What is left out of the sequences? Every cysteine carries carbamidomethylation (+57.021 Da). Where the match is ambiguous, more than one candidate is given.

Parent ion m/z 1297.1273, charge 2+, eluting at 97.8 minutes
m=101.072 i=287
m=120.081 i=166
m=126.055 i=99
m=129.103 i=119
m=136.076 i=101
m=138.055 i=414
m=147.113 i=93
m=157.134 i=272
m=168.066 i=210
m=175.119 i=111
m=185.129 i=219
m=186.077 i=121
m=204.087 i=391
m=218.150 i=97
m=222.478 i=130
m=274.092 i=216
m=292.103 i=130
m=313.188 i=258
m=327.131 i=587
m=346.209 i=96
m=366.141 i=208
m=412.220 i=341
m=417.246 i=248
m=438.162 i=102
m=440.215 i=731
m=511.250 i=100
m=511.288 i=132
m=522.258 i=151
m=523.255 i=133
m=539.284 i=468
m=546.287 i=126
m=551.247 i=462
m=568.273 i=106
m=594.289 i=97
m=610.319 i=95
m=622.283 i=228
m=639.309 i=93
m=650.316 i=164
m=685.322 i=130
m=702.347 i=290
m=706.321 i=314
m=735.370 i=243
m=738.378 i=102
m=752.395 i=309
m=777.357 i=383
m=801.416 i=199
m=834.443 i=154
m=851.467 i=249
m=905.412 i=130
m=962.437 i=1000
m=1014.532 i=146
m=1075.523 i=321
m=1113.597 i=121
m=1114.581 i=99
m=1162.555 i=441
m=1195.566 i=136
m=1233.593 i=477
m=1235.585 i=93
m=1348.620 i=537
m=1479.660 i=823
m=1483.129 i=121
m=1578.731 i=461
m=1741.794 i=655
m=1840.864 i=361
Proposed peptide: AIQPDNIVYVMDASIGQACEAQAK as its M+1 isotope, probability 0.90
Theoretical neutral mass: 2591.2360 Da | Share of listed intensity explained: 71% | Bonds covered: 20 of 23 | Protein match: Signal recognition particle subunit SRP54 (SRP54, P61011) | Residues: 211-234
Explained peaks:
147.113	y1
218.150	y2
346.209	y3
417.246	y4
546.287	y5
706.321	y6
777.357	y7
905.412	y8
962.437	y9
1075.523	y10
1162.555	y11
1233.593	y12
1348.620	y13
1479.660	y14
1578.731	y15
1741.794	y16
1840.864	y17
185.129	b2
313.188	b3
639.309	b6
752.395	b7
851.467	b8
1014.532	b9
1113.597	b10
129.103	y1-18
1195.566	y22-18(2+)
622.283	b6-17
735.370	b7-17
834.443	b8-17
157.134	a2
327.131	int(PDN)
440.215	int(PDNI)
539.284	int(PDNIV)
702.347	int(PDNIVY)
101.072	Imm-Q
136.076	Imm-Y

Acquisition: The sample was obtained from Homo sapiens. Sample details: material: bladder tissue; method: LC-MS/MS, Q Exactive HF. Fragmentation type: HCD.